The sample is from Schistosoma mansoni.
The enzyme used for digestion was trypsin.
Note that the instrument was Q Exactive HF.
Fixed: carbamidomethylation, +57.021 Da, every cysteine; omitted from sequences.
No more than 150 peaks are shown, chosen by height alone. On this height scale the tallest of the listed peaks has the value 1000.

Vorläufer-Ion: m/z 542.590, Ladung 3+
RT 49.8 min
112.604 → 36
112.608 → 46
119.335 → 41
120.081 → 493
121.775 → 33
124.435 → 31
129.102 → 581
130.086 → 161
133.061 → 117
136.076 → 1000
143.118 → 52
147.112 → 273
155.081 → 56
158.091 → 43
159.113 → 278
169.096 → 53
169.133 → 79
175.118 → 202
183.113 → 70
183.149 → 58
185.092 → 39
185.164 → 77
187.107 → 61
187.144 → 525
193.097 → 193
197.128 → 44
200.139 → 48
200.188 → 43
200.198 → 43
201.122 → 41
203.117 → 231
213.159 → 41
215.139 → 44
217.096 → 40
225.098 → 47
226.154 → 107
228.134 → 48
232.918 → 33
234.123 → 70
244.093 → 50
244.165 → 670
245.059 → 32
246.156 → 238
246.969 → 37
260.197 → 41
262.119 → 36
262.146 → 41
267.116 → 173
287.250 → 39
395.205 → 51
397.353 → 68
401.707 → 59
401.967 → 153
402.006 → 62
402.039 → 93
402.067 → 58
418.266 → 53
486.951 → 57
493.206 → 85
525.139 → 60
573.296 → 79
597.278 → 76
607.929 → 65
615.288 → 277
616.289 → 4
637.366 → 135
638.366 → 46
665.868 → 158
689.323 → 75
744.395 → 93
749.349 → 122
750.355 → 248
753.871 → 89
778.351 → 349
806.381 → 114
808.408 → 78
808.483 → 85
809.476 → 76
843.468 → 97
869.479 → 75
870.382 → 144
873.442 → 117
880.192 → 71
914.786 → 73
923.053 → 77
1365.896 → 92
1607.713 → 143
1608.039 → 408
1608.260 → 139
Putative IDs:
1. HSLGYGYVNFEDPK (confidence 99%)
Modified residues: none
Intensity explained: 40%
Bond coverage: 7 of 13
Protein: Polyadenylate-binding protein (G4VQ61)
Protein's organism: Schistosoma mansoni
Order not shown by the fragments: H1-S2, L3-G4, Y5-G6, N9-D12
Peak assignments: 120.08 (imm. F), 129.10 (y1-H2O), 130.09 (y1-NH3), 136.08 (imm. Y), 147.11 (y1), 225.10 (b2), 226.15 (y2-H2O), 244.17 (y2), 395.21 (b4), 597.28 (b6-H2O), 615.29 (b6), 616.29 (b6 13C), 749.35 (y6), 750.36 (a7), 778.35 (b7)